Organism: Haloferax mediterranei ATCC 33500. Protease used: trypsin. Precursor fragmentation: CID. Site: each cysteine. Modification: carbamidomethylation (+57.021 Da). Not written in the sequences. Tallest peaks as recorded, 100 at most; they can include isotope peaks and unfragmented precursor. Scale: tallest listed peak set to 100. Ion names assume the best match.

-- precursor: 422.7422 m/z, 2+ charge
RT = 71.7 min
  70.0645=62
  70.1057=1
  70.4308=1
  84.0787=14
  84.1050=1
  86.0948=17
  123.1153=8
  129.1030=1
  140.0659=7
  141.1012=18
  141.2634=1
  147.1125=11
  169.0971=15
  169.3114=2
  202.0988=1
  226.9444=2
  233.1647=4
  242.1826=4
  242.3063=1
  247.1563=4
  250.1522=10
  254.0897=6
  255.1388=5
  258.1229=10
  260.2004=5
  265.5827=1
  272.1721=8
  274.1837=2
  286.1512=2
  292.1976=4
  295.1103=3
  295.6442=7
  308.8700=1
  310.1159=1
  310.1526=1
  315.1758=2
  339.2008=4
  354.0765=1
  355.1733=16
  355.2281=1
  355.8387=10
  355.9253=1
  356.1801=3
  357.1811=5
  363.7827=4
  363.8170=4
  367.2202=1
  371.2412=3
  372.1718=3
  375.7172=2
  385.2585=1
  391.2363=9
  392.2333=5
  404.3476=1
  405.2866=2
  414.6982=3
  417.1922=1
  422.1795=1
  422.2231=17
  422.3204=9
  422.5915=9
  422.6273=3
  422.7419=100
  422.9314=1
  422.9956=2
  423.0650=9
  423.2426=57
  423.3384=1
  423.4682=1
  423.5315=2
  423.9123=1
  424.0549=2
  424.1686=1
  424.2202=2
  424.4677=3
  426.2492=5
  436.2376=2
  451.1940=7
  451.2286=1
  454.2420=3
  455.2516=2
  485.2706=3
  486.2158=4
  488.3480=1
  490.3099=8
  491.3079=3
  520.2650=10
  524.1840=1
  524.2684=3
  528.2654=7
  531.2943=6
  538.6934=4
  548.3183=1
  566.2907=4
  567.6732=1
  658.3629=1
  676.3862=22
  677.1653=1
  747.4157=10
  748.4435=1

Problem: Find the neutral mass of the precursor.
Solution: Taking the proton mass 1.00728 off the m/z and then multiplying by 2 gives 843.470 Da.

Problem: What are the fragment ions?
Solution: 147.1125 (y1+ +K), 260.2004 (y2+ +L), 391.2363 (y3+ +M), 490.3099 (y4+ +V), 676.3862 (y5+ +W), 747.4157 (y6+ +A), 169.0971 (b2+ +PA), 355.1733 (b3+ +W), 454.2420 (b4+ +V), 129.1030 (y1-H2O+), 436.2376 (b4-H2O+), 141.1012 (a2+), 426.2492 (a4+), 422.7419 (p++), 258.1229 (internal-AW), 417.1922 (internal-WVM), 70.0645 (imm P), 86.0948 (imm L/I)

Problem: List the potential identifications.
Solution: PAWVMLK 0.99

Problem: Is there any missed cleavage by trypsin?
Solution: None were missed.